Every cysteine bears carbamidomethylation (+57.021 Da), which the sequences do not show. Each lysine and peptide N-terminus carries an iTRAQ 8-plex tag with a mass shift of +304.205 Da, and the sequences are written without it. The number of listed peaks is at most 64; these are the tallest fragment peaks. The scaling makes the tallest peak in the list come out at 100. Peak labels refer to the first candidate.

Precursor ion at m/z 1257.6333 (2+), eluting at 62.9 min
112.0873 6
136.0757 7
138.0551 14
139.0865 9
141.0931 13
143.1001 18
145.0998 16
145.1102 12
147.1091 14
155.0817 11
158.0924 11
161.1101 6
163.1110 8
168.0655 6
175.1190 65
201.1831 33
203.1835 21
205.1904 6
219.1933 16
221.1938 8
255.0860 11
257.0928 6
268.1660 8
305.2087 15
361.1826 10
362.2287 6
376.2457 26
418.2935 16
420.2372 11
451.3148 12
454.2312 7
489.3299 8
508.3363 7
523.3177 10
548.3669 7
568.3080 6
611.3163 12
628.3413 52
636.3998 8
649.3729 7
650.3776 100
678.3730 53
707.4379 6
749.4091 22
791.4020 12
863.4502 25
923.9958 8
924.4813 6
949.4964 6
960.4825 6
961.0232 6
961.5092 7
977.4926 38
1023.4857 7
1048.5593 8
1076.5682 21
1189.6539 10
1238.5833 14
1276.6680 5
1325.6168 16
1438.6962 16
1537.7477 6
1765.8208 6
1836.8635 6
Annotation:
175.1190: y1
361.1826: y3
628.3413: y6
791.4020: y7
1023.4857: y9
1238.5833: y12
1325.6168: y13
1438.6962: y14
1537.7477: y15
1765.8208: y17
1836.8635: y18
678.3730: b3
749.4091: b4
863.4502: b5
977.4926: b6
1076.5682: b7
1189.6539: b8
1276.6680: b9
158.0924: y1-17
611.3163: y6-17
960.4825: b6-17
650.3776: a3
949.4964: a6
155.0817: internal-PG
268.1660: internal-PGI
454.2312: internal-PGIAD
112.0873: imm. R-17
136.0757: imm. Y
305.2087: intact tag
Proposed sequence: D(-18.01)LYANNVLSGGTTMYPGIADR, about even

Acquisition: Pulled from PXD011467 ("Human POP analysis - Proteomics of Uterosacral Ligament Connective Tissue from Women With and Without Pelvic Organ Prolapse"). Organism of origin: Homo sapiens. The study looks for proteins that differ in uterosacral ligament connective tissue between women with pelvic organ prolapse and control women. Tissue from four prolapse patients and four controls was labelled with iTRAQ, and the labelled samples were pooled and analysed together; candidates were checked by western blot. Recorded for this sample: material: uterosacral ligament connective tissue. Enzyme: trypsin. Instrument of acquisition: Q Exactive.